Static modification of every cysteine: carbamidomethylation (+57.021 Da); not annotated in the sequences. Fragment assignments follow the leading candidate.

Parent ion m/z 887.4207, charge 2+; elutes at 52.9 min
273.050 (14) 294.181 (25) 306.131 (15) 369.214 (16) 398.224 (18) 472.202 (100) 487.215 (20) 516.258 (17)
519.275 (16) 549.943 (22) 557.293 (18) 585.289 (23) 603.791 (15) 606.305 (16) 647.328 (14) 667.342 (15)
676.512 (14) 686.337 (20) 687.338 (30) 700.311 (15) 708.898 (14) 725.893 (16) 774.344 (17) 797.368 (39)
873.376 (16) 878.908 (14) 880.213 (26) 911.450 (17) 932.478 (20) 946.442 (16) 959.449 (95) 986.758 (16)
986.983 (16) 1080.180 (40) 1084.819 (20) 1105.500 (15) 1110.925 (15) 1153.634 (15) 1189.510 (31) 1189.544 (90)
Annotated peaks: y2 (294.181), y7 (959.449), y9 (1189.544), b4 (472.202), b5 (585.289), b6 (686.337), b7-H2O (797.368), a5 (557.293), p-NH3^2 (878.908)
Sequence: NIEDITEPEFYEFK (probable)
Modifications: none | Molecular formula: C82H116N16O28 | Theoretical neutral mass: 1772.8145 Da | Precursor error: +7.0 ppm | Matched intensity: 43% | Bond coverage: 5 of 13 | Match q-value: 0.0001 | Taxon: Candidatus Lokiarchaeum | Measured neutral mass: 1772.827 Da | Order not fixed by the main ion series: N1-D4, P8-E12, F13-K14

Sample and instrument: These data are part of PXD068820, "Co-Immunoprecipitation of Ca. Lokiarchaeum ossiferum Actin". Source organism: Candidatus Lokiarchaeum ossiferum. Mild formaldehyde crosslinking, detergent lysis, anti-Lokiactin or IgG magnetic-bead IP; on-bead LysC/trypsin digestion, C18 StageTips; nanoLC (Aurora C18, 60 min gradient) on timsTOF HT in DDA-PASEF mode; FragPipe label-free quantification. Sample conditions: material: formaldehyde-crosslinked cell lysate; treatment: anti-Lokiactin antibody pull-down; extract: immunoprecipitation, on-bead digest. Protein cleavage by trypsin. Acquired on timsTOF HT.